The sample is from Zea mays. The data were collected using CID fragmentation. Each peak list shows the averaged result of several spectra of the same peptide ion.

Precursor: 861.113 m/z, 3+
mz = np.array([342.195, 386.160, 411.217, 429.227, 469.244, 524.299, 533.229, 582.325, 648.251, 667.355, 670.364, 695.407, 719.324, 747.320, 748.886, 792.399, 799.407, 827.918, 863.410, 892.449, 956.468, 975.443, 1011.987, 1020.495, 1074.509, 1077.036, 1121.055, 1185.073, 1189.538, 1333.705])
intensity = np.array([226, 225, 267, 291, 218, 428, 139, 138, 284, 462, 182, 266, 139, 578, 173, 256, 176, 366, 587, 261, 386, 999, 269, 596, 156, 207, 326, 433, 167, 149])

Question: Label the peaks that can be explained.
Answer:
- y4, 469.24
- y5, 582.33
- y6, 695.41
- y12, 1333.71
- y12++, 667.36
- y13++, 748.89
- y14++, 792.40
- y15++, 827.92
- y17++, 956.47
- y18++, 1020.50
- y19++, 1077.04
- y21++, 1185.07
- b3, 342.20
- b4, 429.23
- b6, 670.36
- b7, 799.41
- y18-NH3++, 1011.99
- b4-H2O, 411.22
- b5-H2O, 524.30
- QEQ internal, 386.16

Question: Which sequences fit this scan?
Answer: VIESIQEQASYPADQQVLIHQGK
Certainty: 0.99